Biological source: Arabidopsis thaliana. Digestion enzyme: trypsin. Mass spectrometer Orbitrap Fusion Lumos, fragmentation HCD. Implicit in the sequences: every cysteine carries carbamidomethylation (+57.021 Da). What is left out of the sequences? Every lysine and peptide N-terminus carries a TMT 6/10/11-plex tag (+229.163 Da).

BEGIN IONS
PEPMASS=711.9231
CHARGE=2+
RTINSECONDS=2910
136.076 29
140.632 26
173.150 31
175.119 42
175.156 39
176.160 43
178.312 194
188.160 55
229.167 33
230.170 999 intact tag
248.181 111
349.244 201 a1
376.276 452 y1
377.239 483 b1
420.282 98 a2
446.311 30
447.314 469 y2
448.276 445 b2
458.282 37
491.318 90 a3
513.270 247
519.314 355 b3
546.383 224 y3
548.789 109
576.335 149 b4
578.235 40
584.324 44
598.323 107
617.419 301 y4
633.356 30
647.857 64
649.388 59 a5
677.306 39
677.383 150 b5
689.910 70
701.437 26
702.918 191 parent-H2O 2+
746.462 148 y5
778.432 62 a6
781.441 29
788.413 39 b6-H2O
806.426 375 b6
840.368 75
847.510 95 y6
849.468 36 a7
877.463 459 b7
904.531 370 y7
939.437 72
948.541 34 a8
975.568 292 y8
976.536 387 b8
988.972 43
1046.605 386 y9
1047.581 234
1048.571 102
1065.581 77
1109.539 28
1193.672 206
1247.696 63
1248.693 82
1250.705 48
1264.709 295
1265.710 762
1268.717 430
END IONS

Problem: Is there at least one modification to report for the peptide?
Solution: The answer is no.

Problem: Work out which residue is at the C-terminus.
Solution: Lysine (K)

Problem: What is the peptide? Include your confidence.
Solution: FAAGTEAVAK - 99%

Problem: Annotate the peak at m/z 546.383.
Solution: The peak at m/z 546.383 is y3: the last 3 residues (VAK), charge 1+.